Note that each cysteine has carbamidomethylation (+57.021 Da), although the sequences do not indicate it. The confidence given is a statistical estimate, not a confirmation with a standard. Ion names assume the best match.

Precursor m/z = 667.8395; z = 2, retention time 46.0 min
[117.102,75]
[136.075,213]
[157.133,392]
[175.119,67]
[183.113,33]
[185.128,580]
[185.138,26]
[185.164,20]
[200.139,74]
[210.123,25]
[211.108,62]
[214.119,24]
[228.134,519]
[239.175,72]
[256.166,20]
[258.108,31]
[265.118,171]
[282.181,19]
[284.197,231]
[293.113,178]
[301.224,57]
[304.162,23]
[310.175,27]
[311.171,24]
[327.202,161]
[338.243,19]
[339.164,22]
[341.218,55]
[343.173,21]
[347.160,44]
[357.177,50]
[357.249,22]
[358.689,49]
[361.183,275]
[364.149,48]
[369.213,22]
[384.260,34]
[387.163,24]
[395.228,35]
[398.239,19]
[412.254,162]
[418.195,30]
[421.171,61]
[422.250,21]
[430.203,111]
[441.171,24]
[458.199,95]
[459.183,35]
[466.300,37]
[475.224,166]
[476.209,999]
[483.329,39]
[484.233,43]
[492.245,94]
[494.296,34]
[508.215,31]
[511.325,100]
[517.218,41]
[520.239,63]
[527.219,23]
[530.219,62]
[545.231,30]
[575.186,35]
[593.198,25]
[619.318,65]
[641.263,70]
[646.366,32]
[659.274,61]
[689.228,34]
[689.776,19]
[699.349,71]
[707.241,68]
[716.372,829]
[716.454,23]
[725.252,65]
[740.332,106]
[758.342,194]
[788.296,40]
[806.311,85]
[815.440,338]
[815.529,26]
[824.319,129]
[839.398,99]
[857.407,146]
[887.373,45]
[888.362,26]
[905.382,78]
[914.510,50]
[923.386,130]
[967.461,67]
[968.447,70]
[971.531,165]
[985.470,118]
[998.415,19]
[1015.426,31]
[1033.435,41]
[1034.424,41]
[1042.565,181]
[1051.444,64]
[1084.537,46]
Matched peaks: 358.69 [y6++]; 815.44 [y7 +V]; 914.51 [y8 +V]; 971.53 [y9 +G]; 1042.57 [y10 +A]; 293.11 [b2 +YE]; 364.15 [b3 +A]; 421.17 [b4 +G]; 520.24 [b5 +V]; 699.35 [y6-NH3]; 265.12 [a2]; 492.25 [a5]; 228.13 [int(AGV)]; 256.17 [int(GVV)]; 258.11 [int(EAG)]; 327.20 [int(AGVV)]; 357.18 [int(EAGV)]; 422.25 [int(PPAR)]; 136.08 [Y immonium]
Match: YEAGVVPPARFE
ID confidence: secure, 99%
Calculated mass: 1333.6667 Da
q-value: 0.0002
Source protein: P24 oleosin isoform B (P29531)
Taxon: Glycine max
Neutral mass: 1333.664 Da

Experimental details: Experimental condition: organism: Glycine max; material: soybean protein isolate; extract: alkaline extraction, acid precipitation, soluble at pH 7.2, ultrafiltration 3 kDa. Digestion: trypsin. Measured on Orbitrap Exploris 480 (HCD).